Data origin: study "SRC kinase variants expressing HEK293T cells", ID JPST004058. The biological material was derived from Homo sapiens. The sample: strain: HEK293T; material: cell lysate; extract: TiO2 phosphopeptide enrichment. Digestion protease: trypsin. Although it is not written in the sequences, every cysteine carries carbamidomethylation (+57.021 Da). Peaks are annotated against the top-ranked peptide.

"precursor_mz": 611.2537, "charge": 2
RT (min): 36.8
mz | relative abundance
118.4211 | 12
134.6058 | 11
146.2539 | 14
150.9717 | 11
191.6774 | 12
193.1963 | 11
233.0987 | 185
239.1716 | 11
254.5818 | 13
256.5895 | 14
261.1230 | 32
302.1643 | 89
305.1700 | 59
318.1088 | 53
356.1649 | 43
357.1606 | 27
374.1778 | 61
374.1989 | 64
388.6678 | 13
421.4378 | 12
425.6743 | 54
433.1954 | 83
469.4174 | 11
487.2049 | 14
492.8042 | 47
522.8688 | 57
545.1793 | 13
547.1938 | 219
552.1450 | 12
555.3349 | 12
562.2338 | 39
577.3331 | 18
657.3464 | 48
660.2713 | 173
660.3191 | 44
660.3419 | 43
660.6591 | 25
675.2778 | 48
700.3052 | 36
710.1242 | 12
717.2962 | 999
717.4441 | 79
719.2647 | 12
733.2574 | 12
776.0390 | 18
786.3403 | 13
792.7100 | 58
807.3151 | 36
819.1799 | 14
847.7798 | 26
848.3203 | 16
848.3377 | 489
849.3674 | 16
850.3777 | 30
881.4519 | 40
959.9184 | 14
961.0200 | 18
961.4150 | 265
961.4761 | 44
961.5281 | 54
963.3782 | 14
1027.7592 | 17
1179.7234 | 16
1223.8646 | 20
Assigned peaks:
y3	547.19
y4	660.27
y5	717.30
y6	848.34
y7	961.42
b3	374.18
b5	562.23
b3-H2O	356.16
b4-H2O	487.20
a2	233.10
MLMG internal	433.20
MGIY[Phospho] internal	545.18
Potential peptides:
  EMLMGIY[Phospho]ER	very strong, 99%
Mods: phosphorylation on Y7 | Theoretical neutral mass: 1220.4971 Da | Intensity explained: 63% | Cleavages seen: 5 of 8 | Protein match: IQ motif and SEC7 domain-containing protein 1 (IQSEC1, Q6DN90) | Observed mass: 1220.493 Da